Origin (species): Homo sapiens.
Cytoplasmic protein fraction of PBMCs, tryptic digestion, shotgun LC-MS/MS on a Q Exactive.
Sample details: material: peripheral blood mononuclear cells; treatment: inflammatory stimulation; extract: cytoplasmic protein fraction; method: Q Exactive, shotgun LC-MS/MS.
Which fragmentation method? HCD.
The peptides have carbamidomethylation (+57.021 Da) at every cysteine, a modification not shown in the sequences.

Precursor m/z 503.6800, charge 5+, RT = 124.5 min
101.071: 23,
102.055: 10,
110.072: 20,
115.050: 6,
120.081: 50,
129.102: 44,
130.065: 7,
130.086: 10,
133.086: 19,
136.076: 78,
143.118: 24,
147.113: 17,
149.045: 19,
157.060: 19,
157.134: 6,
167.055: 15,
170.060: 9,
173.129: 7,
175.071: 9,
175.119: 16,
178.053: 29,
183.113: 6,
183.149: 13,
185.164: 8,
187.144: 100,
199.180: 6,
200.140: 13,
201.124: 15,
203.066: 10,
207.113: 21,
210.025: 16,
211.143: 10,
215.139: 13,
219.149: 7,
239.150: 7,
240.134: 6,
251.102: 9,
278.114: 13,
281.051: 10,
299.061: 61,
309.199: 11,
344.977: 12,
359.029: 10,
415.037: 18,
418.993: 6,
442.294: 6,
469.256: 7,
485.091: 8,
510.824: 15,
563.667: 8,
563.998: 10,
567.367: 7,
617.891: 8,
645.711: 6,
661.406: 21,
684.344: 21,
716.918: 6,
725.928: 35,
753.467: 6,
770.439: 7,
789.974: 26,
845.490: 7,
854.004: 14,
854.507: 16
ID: TLSDYN[+0.9840]IQKESTLHLVLRLRGG, probability 70%; or TLSDYNIQ[+0.9840]KESTLHLVLRLRGG, probability 10%; or TLSDYNIQKESTLHLVLRLRGG as its M+1 isotope, probability 5%
Neutral mass: 2513.364 Da
Ion assignments under the best match: 101.07: imm(Q), 102.06: imm(E), 110.07: imm(H), 115.05: y2-H2O, 136.08: imm(Y), 187.14: a2, 215.14: b2, 442.29: y8++, 510.82: y9++, 567.37: y10++, 617.89: y11++, 645.71: y17+++, 661.41: y12++, 716.92: y13-H2O++, 725.93: y13++, 753.47: y7-NH3, 789.97: y14++, 845.49: y15-NH3++, 854.00: y15++, 854.51: y15++ iso1